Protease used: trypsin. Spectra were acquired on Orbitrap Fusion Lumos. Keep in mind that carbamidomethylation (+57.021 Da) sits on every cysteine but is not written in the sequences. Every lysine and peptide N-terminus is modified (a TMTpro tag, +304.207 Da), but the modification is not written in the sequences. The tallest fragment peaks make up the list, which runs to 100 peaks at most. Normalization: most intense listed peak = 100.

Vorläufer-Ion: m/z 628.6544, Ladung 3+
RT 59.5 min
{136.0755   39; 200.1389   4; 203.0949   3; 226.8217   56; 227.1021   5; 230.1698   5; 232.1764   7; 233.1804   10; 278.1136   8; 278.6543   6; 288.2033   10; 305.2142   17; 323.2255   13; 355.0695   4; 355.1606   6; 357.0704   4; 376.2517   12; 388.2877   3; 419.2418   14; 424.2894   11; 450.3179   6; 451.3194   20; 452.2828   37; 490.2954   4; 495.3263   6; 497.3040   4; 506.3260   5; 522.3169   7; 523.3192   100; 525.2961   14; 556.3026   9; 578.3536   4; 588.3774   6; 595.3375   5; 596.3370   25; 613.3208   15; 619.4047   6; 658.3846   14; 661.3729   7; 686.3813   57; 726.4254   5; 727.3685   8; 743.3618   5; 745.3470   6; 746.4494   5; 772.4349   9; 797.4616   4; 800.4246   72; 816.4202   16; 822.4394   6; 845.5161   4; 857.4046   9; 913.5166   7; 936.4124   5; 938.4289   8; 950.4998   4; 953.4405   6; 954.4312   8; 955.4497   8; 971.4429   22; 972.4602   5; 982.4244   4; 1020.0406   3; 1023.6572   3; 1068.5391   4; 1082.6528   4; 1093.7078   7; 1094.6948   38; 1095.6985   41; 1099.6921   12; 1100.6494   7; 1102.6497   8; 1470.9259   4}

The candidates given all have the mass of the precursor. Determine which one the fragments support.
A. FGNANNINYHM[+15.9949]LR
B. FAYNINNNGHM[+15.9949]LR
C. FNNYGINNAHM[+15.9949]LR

Answer: B
The matched b and y ions number 2 for A, 9 for B and 2 for C.

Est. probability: 0.99
Identified fragments:
288.2033 y2
743.3618 y6
857.4046 y7
971.4429 y8
452.2828 b1
523.3192 b2
686.3813 b3
800.4246 b4
913.5166 b5
424.2894 a1
495.3263 a2
658.3846 a3
772.4349 a4
278.1136 internal YN
136.0755 immonium Y
305.2142 intact tag